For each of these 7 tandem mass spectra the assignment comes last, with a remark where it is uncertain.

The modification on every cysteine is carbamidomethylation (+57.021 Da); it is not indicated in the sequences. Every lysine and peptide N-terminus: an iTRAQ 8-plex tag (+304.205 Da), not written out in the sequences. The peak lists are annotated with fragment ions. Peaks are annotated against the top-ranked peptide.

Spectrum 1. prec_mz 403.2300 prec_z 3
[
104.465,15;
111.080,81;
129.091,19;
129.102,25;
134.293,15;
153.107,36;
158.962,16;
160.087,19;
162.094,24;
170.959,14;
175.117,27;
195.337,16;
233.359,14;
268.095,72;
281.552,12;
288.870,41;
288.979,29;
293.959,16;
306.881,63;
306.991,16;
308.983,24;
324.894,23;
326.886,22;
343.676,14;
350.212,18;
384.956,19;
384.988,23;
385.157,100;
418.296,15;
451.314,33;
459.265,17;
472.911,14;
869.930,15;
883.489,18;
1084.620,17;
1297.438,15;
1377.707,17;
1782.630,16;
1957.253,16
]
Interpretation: no reliable match
Observed mass: 1206.668 Da

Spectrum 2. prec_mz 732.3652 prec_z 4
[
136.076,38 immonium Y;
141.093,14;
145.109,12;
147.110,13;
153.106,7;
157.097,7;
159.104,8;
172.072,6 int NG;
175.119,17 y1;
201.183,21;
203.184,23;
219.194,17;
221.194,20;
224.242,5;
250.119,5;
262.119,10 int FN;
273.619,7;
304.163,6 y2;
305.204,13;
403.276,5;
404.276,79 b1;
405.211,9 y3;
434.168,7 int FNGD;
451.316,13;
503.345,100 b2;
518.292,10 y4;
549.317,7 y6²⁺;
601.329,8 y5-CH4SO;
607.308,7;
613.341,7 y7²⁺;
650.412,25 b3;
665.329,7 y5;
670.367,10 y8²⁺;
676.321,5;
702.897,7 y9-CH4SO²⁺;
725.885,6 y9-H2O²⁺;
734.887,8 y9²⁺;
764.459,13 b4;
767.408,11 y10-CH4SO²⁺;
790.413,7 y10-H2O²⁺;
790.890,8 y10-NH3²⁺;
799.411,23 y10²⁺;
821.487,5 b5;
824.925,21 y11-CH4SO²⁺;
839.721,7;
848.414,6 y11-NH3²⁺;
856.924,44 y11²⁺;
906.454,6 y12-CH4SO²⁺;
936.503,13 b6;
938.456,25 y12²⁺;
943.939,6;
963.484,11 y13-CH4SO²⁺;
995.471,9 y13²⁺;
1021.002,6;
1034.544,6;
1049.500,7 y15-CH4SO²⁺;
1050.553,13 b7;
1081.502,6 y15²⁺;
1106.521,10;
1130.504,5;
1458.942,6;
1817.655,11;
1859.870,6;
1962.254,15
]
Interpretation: VVFNGDNYDEENQKM(+15.99)LTER via the M+1 peak (prob. 0.99)
PTMs: oxidation on M15; Observed mass: 2925.432 Da (M+1 peak)

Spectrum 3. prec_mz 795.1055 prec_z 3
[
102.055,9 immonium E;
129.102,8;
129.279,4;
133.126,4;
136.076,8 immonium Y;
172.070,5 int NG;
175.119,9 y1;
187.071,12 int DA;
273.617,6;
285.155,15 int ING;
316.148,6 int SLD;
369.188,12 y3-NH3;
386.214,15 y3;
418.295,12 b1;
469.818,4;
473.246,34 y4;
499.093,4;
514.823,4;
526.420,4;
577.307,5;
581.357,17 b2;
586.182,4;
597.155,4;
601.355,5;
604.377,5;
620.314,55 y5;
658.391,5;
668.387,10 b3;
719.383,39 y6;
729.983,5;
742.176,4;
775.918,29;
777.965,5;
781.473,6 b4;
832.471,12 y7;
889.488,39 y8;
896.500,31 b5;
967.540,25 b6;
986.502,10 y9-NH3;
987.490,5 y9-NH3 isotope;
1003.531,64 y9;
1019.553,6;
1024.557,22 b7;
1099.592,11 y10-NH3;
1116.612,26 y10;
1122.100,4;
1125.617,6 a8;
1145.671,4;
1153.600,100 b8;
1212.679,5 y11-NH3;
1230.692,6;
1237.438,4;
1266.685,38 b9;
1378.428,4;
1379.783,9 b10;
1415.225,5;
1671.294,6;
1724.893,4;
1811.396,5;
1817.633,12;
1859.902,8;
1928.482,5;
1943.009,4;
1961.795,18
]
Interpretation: LYSLDAGEIINGLVFSPNR via the M+1 peak (prob. 0.99)
PTMs: only the fixed ones; Observed mass: 2382.295 Da (M+1 peak)

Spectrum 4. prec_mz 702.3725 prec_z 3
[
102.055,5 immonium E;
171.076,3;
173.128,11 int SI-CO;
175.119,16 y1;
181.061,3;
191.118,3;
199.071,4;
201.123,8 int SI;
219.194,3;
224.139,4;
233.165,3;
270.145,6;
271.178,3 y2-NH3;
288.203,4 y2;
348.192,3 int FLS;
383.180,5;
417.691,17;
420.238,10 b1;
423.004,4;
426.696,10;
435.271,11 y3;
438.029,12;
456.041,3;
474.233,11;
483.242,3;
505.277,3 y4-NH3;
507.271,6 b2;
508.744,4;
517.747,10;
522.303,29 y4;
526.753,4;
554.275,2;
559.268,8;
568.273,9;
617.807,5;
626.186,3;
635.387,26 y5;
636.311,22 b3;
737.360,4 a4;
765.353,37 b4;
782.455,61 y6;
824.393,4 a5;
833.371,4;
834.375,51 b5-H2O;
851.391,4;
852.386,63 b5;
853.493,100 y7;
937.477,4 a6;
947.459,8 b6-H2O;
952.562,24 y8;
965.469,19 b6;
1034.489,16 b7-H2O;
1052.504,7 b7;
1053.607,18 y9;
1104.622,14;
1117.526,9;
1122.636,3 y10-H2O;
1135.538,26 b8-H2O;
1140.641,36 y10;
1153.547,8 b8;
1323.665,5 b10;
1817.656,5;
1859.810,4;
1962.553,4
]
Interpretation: DSEESISTVAFLSFLR (prob. 0.99)
PTMs: only the fixed ones; Observed mass: 2104.096 Da

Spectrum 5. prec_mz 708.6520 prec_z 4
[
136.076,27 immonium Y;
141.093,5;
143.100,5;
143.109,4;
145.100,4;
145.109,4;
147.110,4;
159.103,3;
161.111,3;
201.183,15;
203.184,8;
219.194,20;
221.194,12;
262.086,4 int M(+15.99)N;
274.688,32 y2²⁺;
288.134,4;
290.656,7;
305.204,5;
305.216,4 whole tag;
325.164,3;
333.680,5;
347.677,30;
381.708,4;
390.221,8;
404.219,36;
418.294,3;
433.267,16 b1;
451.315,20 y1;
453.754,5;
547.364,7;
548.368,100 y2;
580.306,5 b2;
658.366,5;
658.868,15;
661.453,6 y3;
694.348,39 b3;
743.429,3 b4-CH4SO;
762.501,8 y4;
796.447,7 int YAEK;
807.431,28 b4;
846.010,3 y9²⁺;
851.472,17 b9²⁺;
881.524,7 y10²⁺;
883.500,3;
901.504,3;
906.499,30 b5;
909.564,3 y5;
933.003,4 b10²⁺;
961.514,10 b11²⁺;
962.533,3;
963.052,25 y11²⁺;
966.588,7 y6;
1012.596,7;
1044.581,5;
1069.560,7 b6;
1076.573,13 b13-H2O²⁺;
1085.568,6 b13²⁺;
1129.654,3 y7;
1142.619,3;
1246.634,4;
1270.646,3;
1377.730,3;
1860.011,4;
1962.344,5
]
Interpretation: QM(+15.99)NLVYAEKYGFTLPK via the M+1 peak (prob. 0.99)
PTMs: oxidation on M2; Observed mass: 2830.579 Da (M+1 peak)

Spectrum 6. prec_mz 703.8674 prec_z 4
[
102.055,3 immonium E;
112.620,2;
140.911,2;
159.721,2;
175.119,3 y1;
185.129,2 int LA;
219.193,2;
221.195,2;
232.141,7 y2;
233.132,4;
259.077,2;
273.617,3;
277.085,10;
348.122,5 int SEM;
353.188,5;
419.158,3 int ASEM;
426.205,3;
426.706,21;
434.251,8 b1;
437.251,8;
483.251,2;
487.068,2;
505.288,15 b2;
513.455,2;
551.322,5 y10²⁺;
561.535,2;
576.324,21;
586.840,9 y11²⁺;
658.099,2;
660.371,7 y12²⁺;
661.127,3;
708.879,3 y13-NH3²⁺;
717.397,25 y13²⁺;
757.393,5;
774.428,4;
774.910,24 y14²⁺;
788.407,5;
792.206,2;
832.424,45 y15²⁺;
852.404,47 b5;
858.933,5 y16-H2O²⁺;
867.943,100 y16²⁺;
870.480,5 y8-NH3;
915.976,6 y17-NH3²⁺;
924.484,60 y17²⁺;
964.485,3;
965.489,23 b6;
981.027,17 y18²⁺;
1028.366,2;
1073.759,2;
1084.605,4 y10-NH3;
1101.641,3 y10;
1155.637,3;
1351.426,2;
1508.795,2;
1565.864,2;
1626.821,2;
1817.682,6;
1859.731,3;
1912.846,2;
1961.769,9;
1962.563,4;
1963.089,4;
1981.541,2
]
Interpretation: EASEMILADDNFATIVTAVREGR (prob. 0.99)
PTMs: only the fixed ones; Observed mass: 2811.440 Da

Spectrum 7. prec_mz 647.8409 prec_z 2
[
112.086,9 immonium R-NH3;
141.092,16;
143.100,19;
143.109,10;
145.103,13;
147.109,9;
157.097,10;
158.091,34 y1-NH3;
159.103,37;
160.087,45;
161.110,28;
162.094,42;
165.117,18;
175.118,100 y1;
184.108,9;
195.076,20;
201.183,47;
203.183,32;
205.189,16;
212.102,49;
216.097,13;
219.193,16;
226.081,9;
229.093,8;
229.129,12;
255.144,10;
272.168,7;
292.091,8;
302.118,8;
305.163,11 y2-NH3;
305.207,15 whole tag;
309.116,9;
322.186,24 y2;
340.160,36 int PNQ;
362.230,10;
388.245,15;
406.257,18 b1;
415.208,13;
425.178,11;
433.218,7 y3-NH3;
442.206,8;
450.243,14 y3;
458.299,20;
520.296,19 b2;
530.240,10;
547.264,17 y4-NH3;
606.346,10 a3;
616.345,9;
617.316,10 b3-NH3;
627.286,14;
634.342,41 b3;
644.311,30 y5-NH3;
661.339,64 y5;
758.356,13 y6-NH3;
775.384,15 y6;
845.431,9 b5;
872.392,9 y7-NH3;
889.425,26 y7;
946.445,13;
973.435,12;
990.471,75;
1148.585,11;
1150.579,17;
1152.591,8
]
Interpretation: TNNPNQFR (prob. 0.99)
PTMs: only the fixed ones; Observed mass: 1293.667 Da

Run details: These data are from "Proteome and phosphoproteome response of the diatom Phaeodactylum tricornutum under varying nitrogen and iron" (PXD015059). The material is from Phaeodactylum tricornutum. MS used: LTQ Orbitrap Velos.